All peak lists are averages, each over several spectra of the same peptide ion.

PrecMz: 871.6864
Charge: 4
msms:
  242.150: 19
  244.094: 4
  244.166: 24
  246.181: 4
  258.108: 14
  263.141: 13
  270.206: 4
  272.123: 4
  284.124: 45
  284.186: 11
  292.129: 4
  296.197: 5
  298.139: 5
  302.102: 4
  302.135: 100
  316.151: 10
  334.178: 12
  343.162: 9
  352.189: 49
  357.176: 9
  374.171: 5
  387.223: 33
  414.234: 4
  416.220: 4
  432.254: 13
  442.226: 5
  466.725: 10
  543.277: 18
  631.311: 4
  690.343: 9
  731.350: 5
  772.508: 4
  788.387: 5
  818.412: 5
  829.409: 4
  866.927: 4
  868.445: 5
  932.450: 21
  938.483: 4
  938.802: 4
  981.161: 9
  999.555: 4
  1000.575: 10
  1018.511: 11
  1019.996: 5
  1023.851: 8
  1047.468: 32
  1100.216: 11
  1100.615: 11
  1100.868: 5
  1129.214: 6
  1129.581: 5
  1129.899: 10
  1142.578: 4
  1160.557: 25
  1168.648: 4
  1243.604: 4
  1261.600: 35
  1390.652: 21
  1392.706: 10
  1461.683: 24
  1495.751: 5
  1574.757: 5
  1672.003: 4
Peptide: VSDLQETLIGRFSSAFSALAETLDNQEEREK 99%
PTMs: none; Theoretical neutral mass: 3482.7165 Da; Matched intensity: 60%; Cleavages seen: 15 of 30; Organism: Escherichia coli; Order taken from the database: V1-D3, E6-I9, G10-F16, S17-A18, R29-K31
Ions assigned:
432.254: y3
690.343: y5
818.412: y6
932.450: y7
466.725: y7^2+
1047.468: y8
1160.557: y9
1261.600: y10
631.311: y10^2+
1390.652: y11
1461.683: y12
731.350: y12^2+
1574.757: y13
866.927: y15^2+
981.161: y26^3+
1023.851: y27^3+
302.135: b3
543.277: b5
999.555: b9
1243.604: y10-H2O
284.124: b3-H2O
868.445: b8-H2O
242.150: internal-LQ
258.108: internal-QE
298.139: internal-SDL-H2O
316.151: internal-SDL
343.162: internal-LDN
357.176: internal-DLQ

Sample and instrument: The sample was sourced from Escherichia coli. How were the ions fragmented? By HCD.